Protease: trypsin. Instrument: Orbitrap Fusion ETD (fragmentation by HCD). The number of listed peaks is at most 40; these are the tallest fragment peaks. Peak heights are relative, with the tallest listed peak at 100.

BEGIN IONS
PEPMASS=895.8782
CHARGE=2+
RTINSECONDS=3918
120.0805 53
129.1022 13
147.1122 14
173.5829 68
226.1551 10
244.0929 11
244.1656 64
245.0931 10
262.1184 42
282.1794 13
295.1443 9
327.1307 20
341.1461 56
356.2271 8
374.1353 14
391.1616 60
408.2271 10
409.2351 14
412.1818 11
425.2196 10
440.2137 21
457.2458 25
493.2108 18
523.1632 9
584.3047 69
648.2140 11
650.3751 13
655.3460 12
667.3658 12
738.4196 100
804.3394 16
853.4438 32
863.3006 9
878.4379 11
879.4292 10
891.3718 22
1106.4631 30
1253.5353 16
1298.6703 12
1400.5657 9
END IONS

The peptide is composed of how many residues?
Peptide length = 16 residues.

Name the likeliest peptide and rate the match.
FNEFFSQSC(mmts)APGADPK
Reliability: 99%

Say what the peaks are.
[(120.08, "immonium F"), (129.10, "y1-H2O"), (147.11, "y1"), (226.16, "y2-H2O"), (244.09, "int(NE)"), (244.17, "y2"), (245.09, "b2-NH3"), (262.12, "b2"), (295.14, "int(FF)"), (341.15, "int(PGAD)"), (374.14, "b3-NH3"), (391.16, "b3"), (584.30, "y6"), (655.35, "y7"), (804.34, "y8"), (891.37, "y9"), (1106.46, "y11"), (1253.54, "y12")]